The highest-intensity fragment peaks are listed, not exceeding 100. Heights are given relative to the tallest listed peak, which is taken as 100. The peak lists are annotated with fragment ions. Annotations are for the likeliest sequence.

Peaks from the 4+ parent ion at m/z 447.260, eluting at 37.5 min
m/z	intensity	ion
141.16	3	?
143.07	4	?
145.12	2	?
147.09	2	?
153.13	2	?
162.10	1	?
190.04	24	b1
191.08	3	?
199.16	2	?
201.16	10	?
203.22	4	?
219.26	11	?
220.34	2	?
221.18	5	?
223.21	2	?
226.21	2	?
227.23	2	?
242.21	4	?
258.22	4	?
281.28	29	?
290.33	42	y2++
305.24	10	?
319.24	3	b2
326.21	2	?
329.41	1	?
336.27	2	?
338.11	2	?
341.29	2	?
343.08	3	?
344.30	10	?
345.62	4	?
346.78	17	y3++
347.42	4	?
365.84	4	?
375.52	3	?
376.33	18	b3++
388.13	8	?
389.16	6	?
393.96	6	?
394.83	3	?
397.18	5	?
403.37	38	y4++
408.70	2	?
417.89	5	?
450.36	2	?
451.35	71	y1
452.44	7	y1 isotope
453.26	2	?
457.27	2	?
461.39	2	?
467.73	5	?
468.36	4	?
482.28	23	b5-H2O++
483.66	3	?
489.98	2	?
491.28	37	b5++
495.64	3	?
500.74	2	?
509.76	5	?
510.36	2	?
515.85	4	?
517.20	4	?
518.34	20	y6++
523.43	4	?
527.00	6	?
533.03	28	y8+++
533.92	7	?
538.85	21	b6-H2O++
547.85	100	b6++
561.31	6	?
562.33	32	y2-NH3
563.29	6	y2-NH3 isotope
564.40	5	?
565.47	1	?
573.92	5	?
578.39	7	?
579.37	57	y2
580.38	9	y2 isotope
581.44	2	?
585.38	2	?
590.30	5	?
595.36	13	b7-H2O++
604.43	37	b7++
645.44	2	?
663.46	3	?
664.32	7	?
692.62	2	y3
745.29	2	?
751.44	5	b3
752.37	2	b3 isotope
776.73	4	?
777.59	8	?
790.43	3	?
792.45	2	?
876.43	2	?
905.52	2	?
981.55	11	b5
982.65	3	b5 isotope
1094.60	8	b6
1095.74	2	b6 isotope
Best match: [Acetyl]-M[Oxidation]EK[iTRAQ8plex]TELIQK[iTRAQ8plex] (firm)
Calculated monoisotopic mass: 1785.0167 Da
Matched intensity: 68%
Bonds covered: 7 of 8
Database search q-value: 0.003
From protein: 14-3-3 protein theta (Ywhaq, P68255)
Position in protein: 1-9

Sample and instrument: The origin of the sample is Rattus rattus. Sample details: material: INS-1E insulinoma cells; strain: INS-1E. Enzyme used for proteolysis: trypsin. Fragment spectra were generated by CID and measured on LTQ Orbitrap Velos. MS2 resolution: low (0.5 m/z tolerance).